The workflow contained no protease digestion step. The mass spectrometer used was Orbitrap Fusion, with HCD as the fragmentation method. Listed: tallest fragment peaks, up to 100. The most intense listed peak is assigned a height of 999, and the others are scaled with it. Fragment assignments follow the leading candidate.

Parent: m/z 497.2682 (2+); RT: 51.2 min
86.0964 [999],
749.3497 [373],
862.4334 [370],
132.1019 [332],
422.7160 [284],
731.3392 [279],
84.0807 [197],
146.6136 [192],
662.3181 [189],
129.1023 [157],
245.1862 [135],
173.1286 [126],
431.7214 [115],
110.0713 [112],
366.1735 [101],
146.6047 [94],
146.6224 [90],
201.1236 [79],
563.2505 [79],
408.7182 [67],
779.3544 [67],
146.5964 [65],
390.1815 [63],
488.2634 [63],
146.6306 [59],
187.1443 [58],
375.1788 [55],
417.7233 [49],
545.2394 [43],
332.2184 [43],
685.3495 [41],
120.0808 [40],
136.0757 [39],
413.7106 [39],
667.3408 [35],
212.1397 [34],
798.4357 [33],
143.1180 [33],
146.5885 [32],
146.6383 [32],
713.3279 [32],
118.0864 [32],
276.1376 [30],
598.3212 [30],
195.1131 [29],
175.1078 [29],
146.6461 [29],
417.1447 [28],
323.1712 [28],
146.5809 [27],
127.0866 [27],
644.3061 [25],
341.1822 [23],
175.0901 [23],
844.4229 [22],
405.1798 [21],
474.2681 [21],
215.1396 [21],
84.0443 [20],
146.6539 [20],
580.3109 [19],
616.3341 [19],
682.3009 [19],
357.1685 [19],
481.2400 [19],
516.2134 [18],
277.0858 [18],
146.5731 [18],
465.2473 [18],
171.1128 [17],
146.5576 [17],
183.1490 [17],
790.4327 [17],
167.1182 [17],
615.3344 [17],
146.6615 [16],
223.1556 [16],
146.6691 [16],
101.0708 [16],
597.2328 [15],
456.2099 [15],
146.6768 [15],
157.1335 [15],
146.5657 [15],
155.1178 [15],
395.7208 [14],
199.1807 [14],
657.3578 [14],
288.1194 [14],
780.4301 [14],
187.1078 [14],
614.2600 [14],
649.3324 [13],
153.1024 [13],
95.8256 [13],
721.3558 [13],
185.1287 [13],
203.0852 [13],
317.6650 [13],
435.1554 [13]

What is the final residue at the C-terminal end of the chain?
Leucine or isoleucine, i.e. L/I.

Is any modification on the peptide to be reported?
Yes: oxidation on M2.

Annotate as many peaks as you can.
immonium E-H2O at 84.0443, immonium K-NH3 at 84.0807, immonium L/I at 86.0964, y_1 at 132.1019, TV-CO internal at 173.1286, VS internal at 187.1078, TV internal at 201.1236, b_2-CH4SO at 212.1397, y_2 at 245.1862, b_2 at 276.1376, M[Oxidation]E internal at 277.0858, EGT internal at 288.1194, y_3 at 332.2184, b_3-CH4SO at 341.1822, b_7-H2O++ at 366.1735, b_7++ at 375.1788, b_3 at 405.1798, b_8-H2O++ at 422.7160, b_8++ at 431.7214, M[Oxidation]EGT internal at 435.1554, p-H2O++ at 488.2634, b_5-H2O at 545.2394, b_5 at 563.2505, b_6-CH4SO at 598.3212, b_6-H2O at 644.3061, b_6 at 662.3181, b_7-CH4SO at 685.3495, a_7 at 721.3558, b_7-H2O at 731.3392, b_7 at 749.3497, b_8-CH4SO at 798.4357, b_8-H2O at 844.4229, b_8 at 862.4334

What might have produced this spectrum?
KM[Oxidation]EGTVSLL - confident, 99%